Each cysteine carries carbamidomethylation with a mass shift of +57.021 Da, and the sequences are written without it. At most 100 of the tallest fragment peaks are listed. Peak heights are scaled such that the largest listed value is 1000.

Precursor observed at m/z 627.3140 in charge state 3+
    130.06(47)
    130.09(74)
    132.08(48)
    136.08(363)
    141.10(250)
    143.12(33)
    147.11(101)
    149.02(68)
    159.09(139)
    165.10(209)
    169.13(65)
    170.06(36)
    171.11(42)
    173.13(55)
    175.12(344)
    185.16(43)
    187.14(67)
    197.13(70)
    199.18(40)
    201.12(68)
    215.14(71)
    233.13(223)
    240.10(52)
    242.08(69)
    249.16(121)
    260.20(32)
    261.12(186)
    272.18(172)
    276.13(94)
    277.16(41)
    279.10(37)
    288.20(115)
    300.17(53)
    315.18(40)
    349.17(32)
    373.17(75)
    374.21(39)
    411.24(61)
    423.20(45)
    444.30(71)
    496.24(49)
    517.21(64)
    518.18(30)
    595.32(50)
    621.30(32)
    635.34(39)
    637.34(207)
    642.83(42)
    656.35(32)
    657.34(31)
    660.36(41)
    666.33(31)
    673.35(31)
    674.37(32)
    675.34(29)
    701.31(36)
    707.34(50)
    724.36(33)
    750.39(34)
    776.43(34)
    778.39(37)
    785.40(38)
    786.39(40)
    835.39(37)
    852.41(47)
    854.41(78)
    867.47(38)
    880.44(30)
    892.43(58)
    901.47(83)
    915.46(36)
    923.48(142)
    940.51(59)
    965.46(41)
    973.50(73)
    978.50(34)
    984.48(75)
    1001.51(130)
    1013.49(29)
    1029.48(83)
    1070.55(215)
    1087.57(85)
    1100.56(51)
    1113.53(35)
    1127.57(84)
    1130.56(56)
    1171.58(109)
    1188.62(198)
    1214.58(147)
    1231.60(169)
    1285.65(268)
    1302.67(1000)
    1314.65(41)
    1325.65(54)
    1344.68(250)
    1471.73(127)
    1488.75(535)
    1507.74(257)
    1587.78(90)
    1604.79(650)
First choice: FQPYLTEAQENDLRR (prob. 99%)
Chemical formula: C82H126N24O27 | Calculated mass: 1878.9224 Da | Share of listed intensity explained: 28% | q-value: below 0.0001 | Protein's organism: Schistosoma mansoni | Precursor neutral mass: 1878.920 Da | Residues whose order the peaks leave open: F1-Q2, A8-D12, L13-R14
Fragment annotation:
1604.79	y13+
136.08	Y immonium
175.12	y1+
1507.74	y12+
1344.68	y11+
1231.60	y10+
1214.58	y10-NH3+
1001.51	y8+
276.13	b2+
1587.78	y13-NH3+
984.48	y8-NH3+
444.30	y3+
1130.56	y9+
374.21	internal-PYL
785.40	y6-NH3+
1113.53	y9-NH3+
621.30	p-H2O+++
656.35	y5-NH3+
675.34	internal-PYLTEA

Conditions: Species: Schistosoma mansoni. Sample conditions: material: male posterior third (back end); time: adult, 45 days after mouse infection; sex: male. enzyme=trypsin.